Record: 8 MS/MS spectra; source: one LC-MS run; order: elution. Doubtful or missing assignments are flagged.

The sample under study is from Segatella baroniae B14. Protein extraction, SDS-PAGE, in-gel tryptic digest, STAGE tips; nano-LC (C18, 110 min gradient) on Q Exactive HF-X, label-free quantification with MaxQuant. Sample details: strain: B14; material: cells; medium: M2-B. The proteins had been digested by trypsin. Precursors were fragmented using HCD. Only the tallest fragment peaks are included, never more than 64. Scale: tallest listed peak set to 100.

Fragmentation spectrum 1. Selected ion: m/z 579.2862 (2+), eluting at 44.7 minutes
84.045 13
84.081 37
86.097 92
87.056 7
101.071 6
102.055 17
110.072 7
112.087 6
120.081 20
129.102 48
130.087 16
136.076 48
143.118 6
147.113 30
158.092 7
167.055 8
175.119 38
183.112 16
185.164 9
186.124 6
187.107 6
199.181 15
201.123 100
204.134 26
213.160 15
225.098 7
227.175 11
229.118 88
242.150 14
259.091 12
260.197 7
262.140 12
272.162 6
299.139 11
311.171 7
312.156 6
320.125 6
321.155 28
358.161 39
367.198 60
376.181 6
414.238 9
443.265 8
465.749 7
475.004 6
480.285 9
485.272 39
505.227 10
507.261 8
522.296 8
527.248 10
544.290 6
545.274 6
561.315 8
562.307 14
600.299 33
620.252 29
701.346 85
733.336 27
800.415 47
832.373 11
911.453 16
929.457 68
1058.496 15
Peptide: VEEVTDAN(-nh3)GLK
Estimated confidence: favoured
Neutral mass: 1156.558 Da
Fragment annotation: y1 +K at 147.113, y2 +L at 260.197, y4 +N(-nh3)G at 414.238, y5 +A at 485.272, y6 +D at 600.299, y7 +T at 701.346, y8 +V at 800.415, y9 +E at 929.457, y10 +E at 1058.496, b2 +VE at 229.118, b3 +E at 358.161, y1-H2O at 129.102, y1-NH3 at 130.087, y9-H2O at 911.453, a2 at 201.123, internal EE at 259.091, E-H2O immonium at 84.045, K-NH3 immonium at 84.081, L/I immonium at 86.097, E immonium at 102.055

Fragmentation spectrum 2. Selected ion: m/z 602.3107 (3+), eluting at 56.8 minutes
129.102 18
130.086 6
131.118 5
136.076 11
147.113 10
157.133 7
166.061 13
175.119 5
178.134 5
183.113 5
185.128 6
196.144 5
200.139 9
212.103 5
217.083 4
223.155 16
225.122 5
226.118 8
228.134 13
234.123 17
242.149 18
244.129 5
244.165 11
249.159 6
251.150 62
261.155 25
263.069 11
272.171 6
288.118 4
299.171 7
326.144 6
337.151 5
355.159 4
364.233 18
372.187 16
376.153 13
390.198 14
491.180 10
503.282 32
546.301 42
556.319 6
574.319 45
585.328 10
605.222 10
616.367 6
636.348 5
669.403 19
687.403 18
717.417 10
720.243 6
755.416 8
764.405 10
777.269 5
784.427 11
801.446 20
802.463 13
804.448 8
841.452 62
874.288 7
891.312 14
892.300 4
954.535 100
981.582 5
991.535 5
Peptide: IQLQMN(deam)GNTSTLTSAPK
Estimated confidence: uncertain
Other candidates: IQLQMNGN(deam)TSTLTSAPK (outside chance); IQLQMNGNTSTLTSAPK with an M+1 precursor (outside chance)
Neutral mass: 1803.910 Da
Fragment annotation, assuming the first: y1 +K at 147.113, y2 +P at 244.165, y5 +TSA at 503.282, y6 +L at 616.367, y7 +T at 717.417, y8 +S at 804.448, b2 +IQ at 242.149, y1-H2O at 129.102, y1-NH3 at 130.086, b2-NH3 at 225.122

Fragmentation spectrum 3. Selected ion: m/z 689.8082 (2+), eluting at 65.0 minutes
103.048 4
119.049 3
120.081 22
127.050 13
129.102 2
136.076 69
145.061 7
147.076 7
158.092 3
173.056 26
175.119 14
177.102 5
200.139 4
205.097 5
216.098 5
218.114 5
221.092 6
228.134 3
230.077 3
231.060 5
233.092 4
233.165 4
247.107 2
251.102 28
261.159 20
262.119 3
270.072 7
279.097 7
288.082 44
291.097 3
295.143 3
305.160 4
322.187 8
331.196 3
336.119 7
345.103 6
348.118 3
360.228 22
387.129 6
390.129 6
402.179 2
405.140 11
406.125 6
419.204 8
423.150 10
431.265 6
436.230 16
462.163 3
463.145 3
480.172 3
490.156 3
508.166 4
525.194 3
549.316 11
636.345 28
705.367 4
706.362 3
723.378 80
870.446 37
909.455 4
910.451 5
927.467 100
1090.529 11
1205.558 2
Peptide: GDDYGFSSINFR with an M+1 precursor
Estimated confidence: secure
Elemental formula: C61H84N16O21
Monoisotopic mass: 1376.5997 Da
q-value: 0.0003
Neutral mass: 1377.602 Da (M+1 peak)
Fragment annotation: y1 +R at 175.119, y2 +F at 322.187, y3 +N at 436.230, y4 +I at 549.316, y5 +S at 636.345, y6 +S at 723.378, y7 +F at 870.446, y8 +G at 927.467, y9 +Y at 1090.529, y10 +D at 1205.558, b2 +GD at 173.056, b3 +D at 288.082, b5 +YG at 508.166, y1-NH3 at 158.092, y2-NH3 at 305.160, y3-NH3 at 419.204, y6-H2O at 705.367, y8-H2O at 909.455, b3-H2O at 270.072, b5-H2O at 490.156, a2 at 145.061, a5 at 480.172, internal GF-CO at 177.102, internal IN-CO at 200.139, internal GF at 205.097, internal YG at 221.092, internal IN at 228.134, internal DD at 231.060, internal DY-CO at 251.102, internal NF at 262.119, internal DY at 279.097, internal DYG at 336.119, F immonium at 120.081, Y immonium at 136.076, y8-H2O M+1 at 910.451

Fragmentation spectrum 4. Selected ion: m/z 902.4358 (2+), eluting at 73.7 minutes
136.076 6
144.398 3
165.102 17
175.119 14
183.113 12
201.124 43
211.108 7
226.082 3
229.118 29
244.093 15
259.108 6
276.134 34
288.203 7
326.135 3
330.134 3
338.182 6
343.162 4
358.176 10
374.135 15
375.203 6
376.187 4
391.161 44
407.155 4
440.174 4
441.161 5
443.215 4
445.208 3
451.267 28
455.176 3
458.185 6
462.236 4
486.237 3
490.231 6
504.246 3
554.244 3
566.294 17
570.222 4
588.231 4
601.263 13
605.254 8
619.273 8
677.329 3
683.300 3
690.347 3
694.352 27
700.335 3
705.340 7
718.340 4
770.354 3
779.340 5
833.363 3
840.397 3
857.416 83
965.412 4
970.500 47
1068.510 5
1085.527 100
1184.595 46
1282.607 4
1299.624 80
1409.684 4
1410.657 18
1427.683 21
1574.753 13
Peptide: EVFQDVDIYQDYIR with an M+1 precursor
Estimated confidence: secure
Elemental formula: C82H119N19O27
Monoisotopic mass: 1801.8523 Da
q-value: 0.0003
Neutral mass: 1802.857 Da (M+1 peak)
Fragment annotation: y1 +R at 175.119, y2 +I at 288.203, y3 +Y at 451.267, y4 +D at 566.294, y5 +Q at 694.352, y6 +Y at 857.416, y7 +I at 970.500, y8 +D at 1085.527, y9 +V at 1184.595, y10 +D at 1299.624, y11 +Q at 1427.683, y12 +F at 1574.753, b2 +EV at 229.118, b3 +F at 376.187, b4 +Q at 504.246, b5 +D at 619.273, b6 +V at 718.340, b7 +D at 833.363, y5-NH3 at 677.329, y6-NH3 at 840.397, y8-NH3 at 1068.510, y10-NH3 at 1282.607, y11-NH3 at 1410.657, y11-H2O++ at 705.340, b2-H2O at 211.108, b3-H2O at 358.176, b4-H2O at 486.237, b5-H2O at 601.263, b6-H2O at 700.335, a2 at 201.124, a6 at 690.347, internal QD at 244.093, internal FQ at 276.134, internal QDV at 343.162, internal VFQ at 375.203, internal FQD at 391.161, internal YQD at 407.155, internal DVDI at 443.215, internal QDVD at 458.185, internal VFQD at 490.231, internal YQDY at 570.222, Y immonium at 136.076

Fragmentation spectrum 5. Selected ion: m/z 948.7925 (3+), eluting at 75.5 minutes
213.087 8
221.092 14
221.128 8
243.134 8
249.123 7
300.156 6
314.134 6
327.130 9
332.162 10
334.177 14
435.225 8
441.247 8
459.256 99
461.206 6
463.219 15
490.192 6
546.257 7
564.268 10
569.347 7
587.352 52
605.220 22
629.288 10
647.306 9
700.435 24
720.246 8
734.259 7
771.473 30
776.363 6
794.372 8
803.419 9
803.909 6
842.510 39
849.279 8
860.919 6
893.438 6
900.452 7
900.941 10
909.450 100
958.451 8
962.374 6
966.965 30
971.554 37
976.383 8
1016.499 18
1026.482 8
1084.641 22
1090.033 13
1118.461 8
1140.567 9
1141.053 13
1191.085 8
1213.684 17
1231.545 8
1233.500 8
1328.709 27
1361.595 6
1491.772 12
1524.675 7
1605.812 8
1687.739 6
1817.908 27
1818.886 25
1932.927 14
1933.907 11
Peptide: YGIETTFVDPDNYDELEAAIKPNTK with an M+1 precursor
Estimated confidence: secure
Elemental formula: C127H191N29O45
Monoisotopic mass: 2842.3549 Da
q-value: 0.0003
Neutral mass: 2843.356 Da (M+1 peak)
Fragment annotation: y4 at 459.256, y5 +K at 587.352, y6 +I at 700.435, y7 +A at 771.473, y8 +A at 842.510, y9 +E at 971.554, y10 +L at 1084.641, y11 +E at 1213.684, y12 +D at 1328.709, y13 +Y at 1491.772, y14 +N at 1605.812, y14++ at 803.419, y15++ +D at 860.919, y16 +P at 1817.908, y16++ at 909.450, y17 +D at 1932.927, y17++ at 966.965, y18++ +V at 1016.499, y19++ +F at 1090.033, y20++ +T at 1140.567, y21++ +T at 1191.085, b2 +YG at 221.092, b3 +I at 334.177, b4 +E at 463.219, b5 +T at 564.268, b9 at 1026.482, y4-H2O at 441.247, y4-H2O++ at 221.128, y5-H2O at 569.347, y16-H2O++ at 900.452, y16-NH3++ at 900.941, y17-NH3++ at 958.451, b5-H2O at 546.257, b6-H2O at 647.306, b7-H2O at 794.372, b8-H2O at 893.438, a4 at 435.225, internal DP at 213.087, internal IE at 243.134, internal TF at 249.123, internal GIE at 300.156, internal PDN at 327.130, internal PDNY at 490.192, internal PDNYD at 605.220, internal PDNYDE at 734.259

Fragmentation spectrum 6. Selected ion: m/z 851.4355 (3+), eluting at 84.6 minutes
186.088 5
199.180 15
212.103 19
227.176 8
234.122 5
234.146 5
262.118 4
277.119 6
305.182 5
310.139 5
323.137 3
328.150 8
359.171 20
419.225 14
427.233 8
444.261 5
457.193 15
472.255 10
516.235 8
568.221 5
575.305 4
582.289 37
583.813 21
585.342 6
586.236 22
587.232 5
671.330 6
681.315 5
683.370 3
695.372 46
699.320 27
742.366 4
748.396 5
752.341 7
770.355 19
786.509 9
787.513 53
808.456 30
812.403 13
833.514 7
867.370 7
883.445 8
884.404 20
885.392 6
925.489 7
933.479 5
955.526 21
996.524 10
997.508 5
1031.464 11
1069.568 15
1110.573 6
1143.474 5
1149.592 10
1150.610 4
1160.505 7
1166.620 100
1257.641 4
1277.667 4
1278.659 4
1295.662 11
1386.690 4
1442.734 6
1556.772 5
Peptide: ILPTEEELANFEPNFIIYNASK
Estimated confidence: secure
Elemental formula: C118H178N26O37
Monoisotopic mass: 2551.2846 Da
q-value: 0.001
Neutral mass: 2551.285 Da
Termini: one end was not made by the enzyme
Fragment annotation: y2 +SK at 234.146, y3 +A at 305.182, y4 +N at 419.225, y5 +Y at 582.289, y6 +I at 695.372, y7 +I at 808.456, y8 +F at 955.526, y9 +N at 1069.568, y10 +P at 1166.620, y10++ at 583.813, y11 +E at 1295.662, y12 +F at 1442.734, y13 +N at 1556.772, b2 +IL at 227.176, b7 at 812.403, b8 +L at 925.489, b9 +A at 996.524, b10 +N at 1110.573, b11 +F at 1257.641, b12 +E at 1386.690, y10-NH3 at 1149.592, y10-NH3++ at 575.305, a2 at 199.180, internal AN at 186.088, internal PN at 212.103, internal NF-CO at 234.122, internal NF at 262.118, internal FE at 277.119, internal PTE-H2O at 310.139, internal PTE at 328.150, internal PNF at 359.171, internal PTEE at 457.193, internal PNFI at 472.255, internal PNFII at 585.342, internal PTEEE at 586.236, internal PTEEEL at 699.320

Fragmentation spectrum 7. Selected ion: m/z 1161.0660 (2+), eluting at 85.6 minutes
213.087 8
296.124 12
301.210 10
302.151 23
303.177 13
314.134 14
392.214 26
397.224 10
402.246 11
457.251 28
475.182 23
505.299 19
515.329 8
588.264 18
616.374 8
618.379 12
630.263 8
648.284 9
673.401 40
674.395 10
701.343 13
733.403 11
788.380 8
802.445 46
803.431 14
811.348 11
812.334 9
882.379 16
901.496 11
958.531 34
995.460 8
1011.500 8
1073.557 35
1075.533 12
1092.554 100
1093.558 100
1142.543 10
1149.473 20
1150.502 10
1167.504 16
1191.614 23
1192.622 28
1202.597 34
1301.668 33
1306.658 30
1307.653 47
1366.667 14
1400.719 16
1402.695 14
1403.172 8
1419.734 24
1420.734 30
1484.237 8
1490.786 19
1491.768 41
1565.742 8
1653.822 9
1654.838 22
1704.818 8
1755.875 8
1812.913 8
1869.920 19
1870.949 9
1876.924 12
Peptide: ATFMGGTYAIDVPFDDIISASK with an M+2 precursor
Estimated confidence: probable
Elemental formula: C105H159N23O34S
Monoisotopic mass: 2318.1141 Da
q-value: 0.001
Neutral mass: 2320.117 Da (M+2 peak)
Fragment annotation: y4 at 392.214, y5 +I at 505.299, y6 +I at 618.379, y7 +D at 733.403, y10 +PFD at 1092.554, y11 +V at 1191.614, y12 +D at 1306.658, y13 +I at 1419.734, y14 +A at 1490.786, y15 +Y at 1653.822, y10-NH3 at 1075.533, y13-NH3 at 1402.695, b3-H2O at 302.151, b7-H2O at 648.284, b8-H2O at 811.348, b9-H2O at 882.379, b10-H2O at 995.460, internal PFDD at 475.182, internal PFDDI at 588.264, y10 M+1 at 1093.558, y11 M+1 at 1192.622, y12 M+1 at 1307.653, y13 M+1 at 1420.734, y15 M+1 at 1654.838

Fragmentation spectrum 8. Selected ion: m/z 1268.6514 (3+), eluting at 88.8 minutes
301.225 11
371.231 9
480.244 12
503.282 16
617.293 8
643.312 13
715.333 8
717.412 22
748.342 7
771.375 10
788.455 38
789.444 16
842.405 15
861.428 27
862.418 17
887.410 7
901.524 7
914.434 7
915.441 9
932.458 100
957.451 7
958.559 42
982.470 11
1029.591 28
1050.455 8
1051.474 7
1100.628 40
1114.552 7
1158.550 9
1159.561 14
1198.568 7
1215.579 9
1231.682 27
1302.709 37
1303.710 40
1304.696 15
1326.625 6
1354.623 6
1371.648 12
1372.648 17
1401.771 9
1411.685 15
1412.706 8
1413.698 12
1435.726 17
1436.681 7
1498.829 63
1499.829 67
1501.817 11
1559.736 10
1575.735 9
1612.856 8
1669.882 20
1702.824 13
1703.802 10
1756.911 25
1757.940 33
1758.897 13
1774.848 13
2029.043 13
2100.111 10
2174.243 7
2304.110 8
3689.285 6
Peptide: KEIMDMLAPEGPVYQ(deam)AGTLSGNPVAMAAGIATLDQLK with an M+2 precursor
Estimated confidence: uncertain
Other candidates: KEIMDMLAPEGPVYQAGTLSGNPVAMAAGIATLDQLK with an M+3 precursor (uncertain)
Neutral mass: 3802.932 Da (M+2 peak)
Fragment annotation, assuming the first: y4 at 503.282, y6 +TL at 717.412, y7 +A at 788.455, y8 +I at 901.524, y9 +G at 958.559, y10 +A at 1029.591, y11 +A at 1100.628, y12 +M at 1231.682, y13 +A at 1302.709, y14 +V at 1401.771, y15 +P at 1498.829, y16 +N at 1612.856, y17 +G at 1669.882, y18 +S at 1756.911, y29++ at 1435.726, b3 +KEI at 371.231, b5 +MD at 617.293, b6 +M at 748.342, b7 +L at 861.428, b8 +A at 932.458, b10 +PE at 1158.550, b11 +G at 1215.579, b13 +PV at 1411.685, b15 +YQ(deam) at 1703.802, b16 +A at 1774.848, b22 at 2304.110, b8-H2O at 914.434, b8-NH3 at 915.441, b11-NH3 at 1198.568, b28-H2O++ at 1413.698, internal PEGPV at 480.244, internal PEGPVY at 643.312, b10 M+1 at 1159.561, y13 M+1 at 1303.710, y15 M+1 at 1499.829